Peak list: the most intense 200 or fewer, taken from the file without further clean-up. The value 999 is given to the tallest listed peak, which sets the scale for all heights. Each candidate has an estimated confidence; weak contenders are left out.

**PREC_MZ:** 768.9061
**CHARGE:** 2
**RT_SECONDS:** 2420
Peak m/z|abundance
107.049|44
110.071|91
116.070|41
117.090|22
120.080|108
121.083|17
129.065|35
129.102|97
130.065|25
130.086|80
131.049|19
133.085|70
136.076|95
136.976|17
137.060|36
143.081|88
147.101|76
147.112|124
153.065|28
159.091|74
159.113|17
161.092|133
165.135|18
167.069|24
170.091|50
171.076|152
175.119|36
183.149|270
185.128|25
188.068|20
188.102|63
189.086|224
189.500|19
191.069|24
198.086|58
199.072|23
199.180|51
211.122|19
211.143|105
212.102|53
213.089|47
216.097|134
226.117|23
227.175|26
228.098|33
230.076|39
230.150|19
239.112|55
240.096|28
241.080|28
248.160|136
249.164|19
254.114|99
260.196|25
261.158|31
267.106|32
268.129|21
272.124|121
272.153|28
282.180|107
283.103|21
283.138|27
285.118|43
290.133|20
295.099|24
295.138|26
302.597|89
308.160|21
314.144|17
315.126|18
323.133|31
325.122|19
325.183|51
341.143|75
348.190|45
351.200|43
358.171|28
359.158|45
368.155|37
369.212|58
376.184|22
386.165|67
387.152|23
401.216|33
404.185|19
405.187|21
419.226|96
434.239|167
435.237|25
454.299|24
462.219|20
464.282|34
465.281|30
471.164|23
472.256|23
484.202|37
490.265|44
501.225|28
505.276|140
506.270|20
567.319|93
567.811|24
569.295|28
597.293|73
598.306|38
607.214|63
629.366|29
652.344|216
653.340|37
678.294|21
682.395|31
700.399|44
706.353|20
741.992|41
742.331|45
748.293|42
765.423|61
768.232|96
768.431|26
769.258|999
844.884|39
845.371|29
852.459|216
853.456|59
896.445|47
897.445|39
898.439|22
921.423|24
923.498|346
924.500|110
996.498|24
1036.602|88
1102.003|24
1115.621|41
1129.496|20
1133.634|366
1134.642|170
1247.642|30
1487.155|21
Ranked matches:
* TSTNPIASIFAWTK	99%
PTMs: none | Molecular formula: C71H109N17O21 | Monoisotopic mass: 1535.7984 Da | Backbone bonds with an ion: 12 of 13 | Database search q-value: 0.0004
Ion assignments: 147.112 (y1), 248.160 (y2), 434.239 (y3), 505.276 (y4), 652.344 (y5), 765.423 (y6), 852.459 (y7), 923.498 (y8), 1133.634 (y10), 567.319 (y10++), 189.086 (b2), 290.133 (b3), 501.225 (b5), 129.102 (y1-H2O), 130.086 (y1-NH3), 230.150 (y2-H2O), 1115.621 (y10-H2O), 171.076 (b2-H2O), 272.124 (b3-H2O), 386.165 (b4-H2O), 387.152 (b4-NH3), 484.202 (b5-NH3), 597.293 (b6-NH3), 161.092 (a2), 183.149 (internal PI-CO), 185.128 (internal IA), 188.102 (internal TN-CO), 198.086 (internal TN-H2O), 211.143 (internal PI), 212.102 (internal NP), 216.097 (internal TN), 261.158 (internal IF), 282.180 (internal PIA), 348.190 (internal SIF), 369.212 (internal PIAS), 419.226 (internal ASIF), 629.366 (internal PIASIF), 120.080 (imm. F), 159.091 (imm. W), 121.083 (imm. F 13C), 249.164 (y2 13C), 853.456 (y7 13C), 924.500 (y8 13C), 1134.642 (y10 13C)

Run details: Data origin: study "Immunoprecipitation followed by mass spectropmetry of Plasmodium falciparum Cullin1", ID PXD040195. The sample derives from Plasmodium falciparum 3D7. Recorded for this sample: material: parasite lysate (asexual erythrocytic stages); genotype: PfCullin-1 GFP knock-in; treatment: GFP-Trap immunoprecipitation; time: asynchronous culture; medium: RPMI 1640-albumax with human erythrocytes; extract: GFP-Trap eluate, in-gel tryptic digest. Protease: trypsin. Fragment spectra were generated by HCD and measured on Q Exactive HF.